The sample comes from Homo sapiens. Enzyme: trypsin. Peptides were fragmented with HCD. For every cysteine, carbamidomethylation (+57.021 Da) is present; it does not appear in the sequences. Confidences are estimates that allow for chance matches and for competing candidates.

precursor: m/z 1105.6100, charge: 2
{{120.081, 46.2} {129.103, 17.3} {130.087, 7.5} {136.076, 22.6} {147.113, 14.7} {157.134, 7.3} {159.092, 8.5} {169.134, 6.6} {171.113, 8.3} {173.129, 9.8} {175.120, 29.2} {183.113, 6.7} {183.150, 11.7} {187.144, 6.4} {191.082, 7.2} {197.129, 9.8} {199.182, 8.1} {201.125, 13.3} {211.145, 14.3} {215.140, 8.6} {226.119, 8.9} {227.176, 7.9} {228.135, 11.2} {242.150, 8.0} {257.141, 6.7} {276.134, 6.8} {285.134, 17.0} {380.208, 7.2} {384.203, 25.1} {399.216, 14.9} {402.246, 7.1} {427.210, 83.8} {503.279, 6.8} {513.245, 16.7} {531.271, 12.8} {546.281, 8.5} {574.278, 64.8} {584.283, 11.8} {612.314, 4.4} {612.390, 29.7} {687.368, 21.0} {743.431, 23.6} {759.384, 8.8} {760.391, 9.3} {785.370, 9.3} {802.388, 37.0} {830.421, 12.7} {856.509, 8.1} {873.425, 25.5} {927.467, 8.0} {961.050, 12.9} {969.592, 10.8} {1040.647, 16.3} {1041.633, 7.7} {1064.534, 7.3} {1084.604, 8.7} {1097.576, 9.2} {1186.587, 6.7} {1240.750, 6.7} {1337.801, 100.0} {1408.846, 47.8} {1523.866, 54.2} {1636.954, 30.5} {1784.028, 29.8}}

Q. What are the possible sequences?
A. (carb)-FVHFIDAPSLALIMPIVQR, 99%

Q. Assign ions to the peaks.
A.
| m/z | ion |
|---|---|
| 120.08 | F immonium |
| 173.13 | internal-SL-CO |
| 175.12 | y1 |
| 183.11 | internal-SL-H2O |
| 183.15 | internal-PI-CO |
| 191.08 | b1 |
| 199.18 | internal-LI-CO |
| 201.13 | internal-SL |
| 211.15 | internal-PI |
| 227.18 | internal-LI |
| 228.14 | internal-VQ |
| 257.14 | internal-HF-CO |
| 285.13 | internal-HF |
| 384.20 | internal-VHF |
| 399.22 | a3 |
| 402.25 | y3 |
| 427.21 | b3 |
| 513.25 | internal-HFID |
| 546.28 | a4 |
| 574.28 | b4 |
| 612.31 | b11-H2O^2 |
| 612.39 | y5 |
| 687.37 | b5 |
| 743.43 | y6 |
| 802.39 | b6 |
| 856.51 | y7 |
| 873.43 | b7 |
| 961.05 | y17^2 |
| 969.59 | y8 |
| 1040.65 | y9 |
| 1240.75 | y11 |
| 1337.80 | y12 |
| 1408.85 | y13 |
| 1523.87 | y14 |
| 1636.95 | y15 |
| 1784.03 | y16 |

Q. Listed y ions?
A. y1, y3, y5, y6, y7, y8, y9, y11, y12, y13, y14, y15, y16 and y17.